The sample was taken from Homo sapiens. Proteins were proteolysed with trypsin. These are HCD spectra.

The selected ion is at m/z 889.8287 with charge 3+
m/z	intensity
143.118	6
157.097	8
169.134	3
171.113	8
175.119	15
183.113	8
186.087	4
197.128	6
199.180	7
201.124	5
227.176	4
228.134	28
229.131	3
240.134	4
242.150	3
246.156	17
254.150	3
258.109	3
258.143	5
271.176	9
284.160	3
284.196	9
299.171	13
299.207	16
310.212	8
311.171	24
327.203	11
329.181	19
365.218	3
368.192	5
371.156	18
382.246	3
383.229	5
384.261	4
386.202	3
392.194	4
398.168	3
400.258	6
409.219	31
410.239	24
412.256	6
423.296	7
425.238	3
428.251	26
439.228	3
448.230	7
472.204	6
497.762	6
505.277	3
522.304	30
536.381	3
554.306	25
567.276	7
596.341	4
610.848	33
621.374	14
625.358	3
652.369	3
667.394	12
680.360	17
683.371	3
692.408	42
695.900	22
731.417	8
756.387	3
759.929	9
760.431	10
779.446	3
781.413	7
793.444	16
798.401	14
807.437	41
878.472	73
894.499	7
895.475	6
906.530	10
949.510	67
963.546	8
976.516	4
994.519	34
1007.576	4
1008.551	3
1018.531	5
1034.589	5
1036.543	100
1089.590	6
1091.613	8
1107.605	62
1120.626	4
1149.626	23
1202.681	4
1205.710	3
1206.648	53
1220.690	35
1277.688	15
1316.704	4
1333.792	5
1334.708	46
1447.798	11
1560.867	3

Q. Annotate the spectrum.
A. y1 +R 175.119; y2 +A 246.156; y3 +Y 409.219; y4 +L 522.304; y5 +V 621.374; y6 +A 692.408; y7 +D 807.437; y8 +A 878.472; y9 +A 949.510; y10 +S 1036.543; y11 +L 1149.626; y12 +G 1206.648; y13 +A 1277.688; y14 +G 1334.708; y15 +I 1447.798; y16 +I 1560.867; y23 2+ 1120.626; b2 +VG 157.097; b3 +A 228.134; b4 +V 327.203; b5 +T 428.251; b7 +PA 596.341; b8 +S 683.371; b9 +D 798.401; b11 +PV 994.519; b12 +L 1107.605; b13 +I 1220.690; y2-NH3 229.131; y3-NH3 392.194; y4-NH3 505.277; y10-H2O 1018.531; y14-H2O 1316.704; b5-H2O 410.239; b11-H2O 976.516; b12-H2O 1089.590; b13-H2O 1202.681; a4 299.207; a5 400.258; int. AV-CO 143.118; int. PV-CO 169.134; int. AV 171.113; int. VT-H2O 183.113; int. GAG 186.087; int. PV 197.128; int. LI-CO 199.180; int. VT 201.124; int. LI 227.176; int. GLS-H2O 240.134; int. IGA 242.150; int. AAD 258.109; int. GLS 258.143; int. IIG 284.196; int. IGAG 299.171; int. PVL 310.212; int. GAVT 329.181; int. PASD 371.156; int. PVLI 423.296; int. DPVL 425.238; int. PVLII 536.381; int. PASDPV 567.276

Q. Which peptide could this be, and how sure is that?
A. VGAVTPASDPVLIIGAGLSAADAVLYAR
Conf.: high, 99%

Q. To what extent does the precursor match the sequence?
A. Compared with the calculated m/z (889.8287), the error amounts to 0.0 ppm.

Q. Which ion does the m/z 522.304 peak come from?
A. m/z 522.304 is y4: the last 4 residues (LYAR), charge 1+.

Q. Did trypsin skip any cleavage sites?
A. Count: 0.